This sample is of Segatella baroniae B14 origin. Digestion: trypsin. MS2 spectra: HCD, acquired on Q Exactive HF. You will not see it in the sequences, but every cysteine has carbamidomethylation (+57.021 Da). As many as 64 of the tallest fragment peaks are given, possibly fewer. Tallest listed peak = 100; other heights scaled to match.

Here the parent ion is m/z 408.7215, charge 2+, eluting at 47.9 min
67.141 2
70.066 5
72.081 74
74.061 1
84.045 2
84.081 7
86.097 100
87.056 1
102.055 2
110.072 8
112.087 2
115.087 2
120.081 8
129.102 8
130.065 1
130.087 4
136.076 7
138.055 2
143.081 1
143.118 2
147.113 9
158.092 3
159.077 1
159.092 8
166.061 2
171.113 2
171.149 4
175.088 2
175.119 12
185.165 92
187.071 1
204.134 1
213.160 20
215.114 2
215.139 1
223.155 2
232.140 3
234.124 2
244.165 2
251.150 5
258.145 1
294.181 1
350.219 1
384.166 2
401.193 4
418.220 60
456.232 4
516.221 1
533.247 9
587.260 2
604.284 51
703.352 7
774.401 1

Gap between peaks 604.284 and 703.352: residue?
It works out to 99.068, which fits valine (V) (residue mass 99.068).

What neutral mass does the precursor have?
From (m/z − 1.00728) × 2 we get 815.428 Da.

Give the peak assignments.
  72.081 imm. V
  86.097 imm. L/I
  112.087 imm. R-NH3
  143.118 internal VA-CO
  158.092 y1-NH3+
  159.077 internal AD-CO
  159.092 imm. W
  171.113 internal VA
  175.119 y1+
  185.165 a2+
  187.071 internal AD
  213.160 b2+
  215.114 y2-NH3+
  232.140 y2+
  401.193 y3-NH3+
  418.220 y3+
  516.221 y4-NH3+
  533.247 y4+
  587.260 y5-NH3+
  604.284 y5+
  703.352 y6+

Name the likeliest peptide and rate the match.
LVADWGR
Probability correct: 0.99
Not ruled out: nothing close